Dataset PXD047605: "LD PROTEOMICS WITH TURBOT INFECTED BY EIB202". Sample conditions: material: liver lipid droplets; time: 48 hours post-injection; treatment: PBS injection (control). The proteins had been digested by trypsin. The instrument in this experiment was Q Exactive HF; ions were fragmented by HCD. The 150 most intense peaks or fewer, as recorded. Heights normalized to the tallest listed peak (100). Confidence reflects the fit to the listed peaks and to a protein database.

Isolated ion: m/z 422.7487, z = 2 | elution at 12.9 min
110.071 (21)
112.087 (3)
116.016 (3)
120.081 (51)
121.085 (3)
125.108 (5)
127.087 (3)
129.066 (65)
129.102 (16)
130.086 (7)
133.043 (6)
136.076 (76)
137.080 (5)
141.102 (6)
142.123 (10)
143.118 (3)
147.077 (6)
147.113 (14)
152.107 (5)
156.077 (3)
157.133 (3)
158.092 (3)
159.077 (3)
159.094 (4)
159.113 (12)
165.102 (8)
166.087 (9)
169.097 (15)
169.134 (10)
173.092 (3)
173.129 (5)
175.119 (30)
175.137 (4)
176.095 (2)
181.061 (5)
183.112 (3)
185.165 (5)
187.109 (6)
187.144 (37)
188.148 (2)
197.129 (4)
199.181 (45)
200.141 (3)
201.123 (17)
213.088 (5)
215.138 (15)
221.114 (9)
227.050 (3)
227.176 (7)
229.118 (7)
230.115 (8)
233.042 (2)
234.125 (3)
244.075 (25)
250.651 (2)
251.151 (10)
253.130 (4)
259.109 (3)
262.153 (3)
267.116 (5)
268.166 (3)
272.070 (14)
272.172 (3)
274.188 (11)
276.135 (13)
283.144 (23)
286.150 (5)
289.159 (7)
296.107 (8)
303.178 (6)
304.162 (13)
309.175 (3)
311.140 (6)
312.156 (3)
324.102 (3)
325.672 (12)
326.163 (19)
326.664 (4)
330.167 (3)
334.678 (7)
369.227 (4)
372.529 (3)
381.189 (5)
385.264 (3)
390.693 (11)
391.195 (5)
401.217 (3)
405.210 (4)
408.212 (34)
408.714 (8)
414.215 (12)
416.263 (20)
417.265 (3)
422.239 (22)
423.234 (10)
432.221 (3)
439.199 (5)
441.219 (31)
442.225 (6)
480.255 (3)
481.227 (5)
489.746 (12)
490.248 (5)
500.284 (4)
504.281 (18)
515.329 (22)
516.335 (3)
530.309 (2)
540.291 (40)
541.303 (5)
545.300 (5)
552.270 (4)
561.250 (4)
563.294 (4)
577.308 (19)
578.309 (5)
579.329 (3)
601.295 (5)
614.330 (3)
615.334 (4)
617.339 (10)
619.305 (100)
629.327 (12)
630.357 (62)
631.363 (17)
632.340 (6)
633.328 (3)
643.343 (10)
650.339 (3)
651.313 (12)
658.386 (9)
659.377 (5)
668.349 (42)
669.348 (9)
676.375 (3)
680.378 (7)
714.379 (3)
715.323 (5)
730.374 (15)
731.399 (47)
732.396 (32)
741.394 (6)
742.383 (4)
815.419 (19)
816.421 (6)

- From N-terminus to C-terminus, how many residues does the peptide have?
  7 residues.

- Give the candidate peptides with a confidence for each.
  LTDVIQR
Conf.: 0.99

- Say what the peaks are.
  175.119 -> y1 | 303.178 -> y2 | 416.263 -> y3 | 515.329 -> y4 | 630.357 -> y5 | 731.399 -> y6 | 215.138 -> b2 | 330.167 -> b3 | 158.092 -> y1-17 | 286.150 -> y2-17 | 714.379 -> y6-17 | 197.129 -> b2-18 | 312.156 -> b3-18 | 187.144 -> a2 | 112.087 -> imm(R-17) | 188.148 -> a2 13C | 417.265 -> y3 13C | 516.335 -> y4 13C | 631.363 -> y5 13C | 732.396 -> y6 13C

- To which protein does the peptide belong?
  Dihydropyrimidine dehydrogenase [NADP(+)] (SMAX5B_000798, A0A2U9BMK0), residues 252 to 258; number of other genes with the same peptide: 2.

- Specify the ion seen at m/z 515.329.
  m/z 515.329 is y4: the last 4 residues (VIQR), charge 1+.

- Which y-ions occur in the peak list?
  y1, y2, y3, y4, y5 and y6.